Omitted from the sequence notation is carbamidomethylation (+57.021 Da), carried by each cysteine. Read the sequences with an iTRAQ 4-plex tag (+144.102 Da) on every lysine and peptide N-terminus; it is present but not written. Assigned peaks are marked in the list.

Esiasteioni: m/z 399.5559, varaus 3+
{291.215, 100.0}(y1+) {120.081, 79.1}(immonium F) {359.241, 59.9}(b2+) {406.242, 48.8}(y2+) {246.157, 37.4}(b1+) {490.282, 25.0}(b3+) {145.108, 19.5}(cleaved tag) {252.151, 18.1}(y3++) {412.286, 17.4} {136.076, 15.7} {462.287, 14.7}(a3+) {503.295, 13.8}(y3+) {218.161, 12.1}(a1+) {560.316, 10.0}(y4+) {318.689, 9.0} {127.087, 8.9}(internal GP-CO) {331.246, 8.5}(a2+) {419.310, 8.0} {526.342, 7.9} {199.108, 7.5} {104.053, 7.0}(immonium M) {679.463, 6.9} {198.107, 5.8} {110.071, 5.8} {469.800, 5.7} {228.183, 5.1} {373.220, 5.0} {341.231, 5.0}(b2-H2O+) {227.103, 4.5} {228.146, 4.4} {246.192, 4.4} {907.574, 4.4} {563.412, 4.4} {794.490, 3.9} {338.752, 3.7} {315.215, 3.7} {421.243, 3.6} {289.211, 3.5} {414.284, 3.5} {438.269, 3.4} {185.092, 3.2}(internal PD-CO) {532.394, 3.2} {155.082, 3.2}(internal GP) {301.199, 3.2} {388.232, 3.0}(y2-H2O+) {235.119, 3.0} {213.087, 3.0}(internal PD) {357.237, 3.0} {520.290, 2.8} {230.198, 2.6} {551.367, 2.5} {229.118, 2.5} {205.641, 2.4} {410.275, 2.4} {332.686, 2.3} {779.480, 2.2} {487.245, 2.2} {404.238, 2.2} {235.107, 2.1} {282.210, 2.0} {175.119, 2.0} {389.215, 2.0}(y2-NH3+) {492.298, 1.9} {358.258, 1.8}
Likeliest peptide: TIMFGPDK
Probability: 0.99
Calculated monoisotopic mass: 1195.6515 Da
Error: -4.7 ppm
Bond coverage: 7 of 7
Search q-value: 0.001
Observed mass: 1195.646 Da
Order not shown by the fragments: none

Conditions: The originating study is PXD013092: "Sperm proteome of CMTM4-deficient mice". The biological source of the sample is Mus musculus. The sample: material: sperm; itraq mix: Cmtm4 knockout and wild type. Protein digestion was performed with trypsin. For these measurements the instrument was Q Exactive.